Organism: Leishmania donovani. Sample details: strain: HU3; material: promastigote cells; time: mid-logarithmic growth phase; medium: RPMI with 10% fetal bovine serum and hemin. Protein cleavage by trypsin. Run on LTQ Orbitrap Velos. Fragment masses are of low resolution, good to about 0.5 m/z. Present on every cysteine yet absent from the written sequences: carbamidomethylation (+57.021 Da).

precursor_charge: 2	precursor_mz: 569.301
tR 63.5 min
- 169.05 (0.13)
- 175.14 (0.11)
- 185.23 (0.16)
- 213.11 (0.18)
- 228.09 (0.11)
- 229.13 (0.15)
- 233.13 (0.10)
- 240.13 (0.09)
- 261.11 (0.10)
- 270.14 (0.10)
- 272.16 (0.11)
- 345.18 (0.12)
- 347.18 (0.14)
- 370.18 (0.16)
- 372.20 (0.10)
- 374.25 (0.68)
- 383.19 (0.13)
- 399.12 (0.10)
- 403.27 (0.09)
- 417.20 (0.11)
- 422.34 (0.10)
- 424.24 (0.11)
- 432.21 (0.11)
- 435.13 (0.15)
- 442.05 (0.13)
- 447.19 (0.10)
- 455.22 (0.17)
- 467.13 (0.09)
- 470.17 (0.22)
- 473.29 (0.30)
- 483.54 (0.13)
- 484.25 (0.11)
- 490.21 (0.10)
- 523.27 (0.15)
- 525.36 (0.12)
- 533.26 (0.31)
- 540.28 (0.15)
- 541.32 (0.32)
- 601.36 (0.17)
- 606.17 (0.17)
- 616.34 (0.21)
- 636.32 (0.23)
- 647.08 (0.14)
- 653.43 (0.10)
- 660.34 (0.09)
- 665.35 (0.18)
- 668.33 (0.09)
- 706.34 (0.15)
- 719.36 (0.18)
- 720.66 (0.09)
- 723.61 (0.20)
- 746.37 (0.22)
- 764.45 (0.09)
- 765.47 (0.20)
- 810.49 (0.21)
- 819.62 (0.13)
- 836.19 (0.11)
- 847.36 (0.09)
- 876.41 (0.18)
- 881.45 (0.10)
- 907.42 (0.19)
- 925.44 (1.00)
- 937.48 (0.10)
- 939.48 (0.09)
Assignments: 175.14 is y1 +R; 374.25 is y4 +GAA; 473.29 is y5 +V; 636.32 is y6 +Y; 810.49 is y8 +SS; 925.44 is y9 +D; 213.11 is b2 +LV; 665.35 is b6; 764.45 is b7 +V; 229.13 is y2-17; 706.34 is y7-17; 907.42 is y9-18; 484.25 is b5-18; 746.37 is b7-18; 185.23 is a2
First choice: LVDSSYVGAAR (99%)
Calculated monoisotopic mass: 1136.5826 Da | Explained intensity: 37% | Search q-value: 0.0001 | Residues the ladder does not order: L1-V2, G8-A10